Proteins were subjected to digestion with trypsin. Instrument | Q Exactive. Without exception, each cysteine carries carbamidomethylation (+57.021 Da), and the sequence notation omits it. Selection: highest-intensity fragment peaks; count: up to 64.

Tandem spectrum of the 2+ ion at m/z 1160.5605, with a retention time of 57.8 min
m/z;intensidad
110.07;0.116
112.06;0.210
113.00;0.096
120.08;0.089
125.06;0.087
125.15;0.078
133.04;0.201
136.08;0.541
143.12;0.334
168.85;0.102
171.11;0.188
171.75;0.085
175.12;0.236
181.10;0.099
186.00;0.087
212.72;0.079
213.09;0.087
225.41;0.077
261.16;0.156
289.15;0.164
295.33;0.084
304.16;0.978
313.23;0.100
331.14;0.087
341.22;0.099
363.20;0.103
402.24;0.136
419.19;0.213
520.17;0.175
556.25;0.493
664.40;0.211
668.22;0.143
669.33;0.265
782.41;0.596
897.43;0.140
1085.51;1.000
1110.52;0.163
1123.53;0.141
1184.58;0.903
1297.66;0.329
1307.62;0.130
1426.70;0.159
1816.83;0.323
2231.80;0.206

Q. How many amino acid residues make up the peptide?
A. It contains 20 residues.

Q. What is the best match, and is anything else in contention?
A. GILGYCTEEIVSTDIIHDER
Reliability: 99%
Alternative assignments: -

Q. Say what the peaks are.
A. imm(H) 110.07, imm(C(cam)) 133.04, imm(Y) 136.08, a2 143.12, b2 171.11, y1 175.12, y2 304.16, b4 341.22, y3 419.19, int. CTEE 520.17, y4 556.25, y5 669.33, y6 782.41, y7 897.43, y9 1085.51, y19-17(2+) 1123.53, y10 1184.58, y11 1297.66, y12 1426.70, y15 1816.83